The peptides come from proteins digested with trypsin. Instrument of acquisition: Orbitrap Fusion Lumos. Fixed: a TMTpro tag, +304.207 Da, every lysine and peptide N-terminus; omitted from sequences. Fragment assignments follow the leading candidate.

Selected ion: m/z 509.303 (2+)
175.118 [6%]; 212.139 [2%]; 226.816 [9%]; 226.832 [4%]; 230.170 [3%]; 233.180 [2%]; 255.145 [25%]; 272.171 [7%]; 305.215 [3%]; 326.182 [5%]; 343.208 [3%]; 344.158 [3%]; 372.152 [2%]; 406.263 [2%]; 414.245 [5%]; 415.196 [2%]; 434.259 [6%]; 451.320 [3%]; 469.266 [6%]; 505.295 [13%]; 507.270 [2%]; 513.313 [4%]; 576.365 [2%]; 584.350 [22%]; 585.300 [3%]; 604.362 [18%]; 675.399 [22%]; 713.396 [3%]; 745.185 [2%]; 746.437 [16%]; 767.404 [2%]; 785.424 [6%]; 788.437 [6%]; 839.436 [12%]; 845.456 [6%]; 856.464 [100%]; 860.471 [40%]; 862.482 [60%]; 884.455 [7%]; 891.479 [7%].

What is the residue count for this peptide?
Residue count: 7.

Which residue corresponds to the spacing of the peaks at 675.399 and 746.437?
A difference of 71.038 is observed; it matches alanine (A), residue mass 71.037.

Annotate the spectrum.
175.118  y1 +R
272.171  y2 +P
343.208  y3 +A
414.245  y4 +A
513.313  y5 +V
584.350  y6 +A
434.259  b1 +E
505.295  b2 +A
604.362  b3 +V
675.399  b4 +A
746.437  b5 +A
255.145  y2-NH3
326.182  y3-NH3
406.263  a1
576.365  a3
305.215  tag ion

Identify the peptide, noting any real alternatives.
* EAVAAPR - near certain

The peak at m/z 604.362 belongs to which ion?
Ion: b3. m/z: 604.362. Corresponds to the first 3 residues (EAV), charge 1+.

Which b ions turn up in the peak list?
b1, b2, b3, b4 and b5.

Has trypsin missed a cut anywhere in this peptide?
It has none.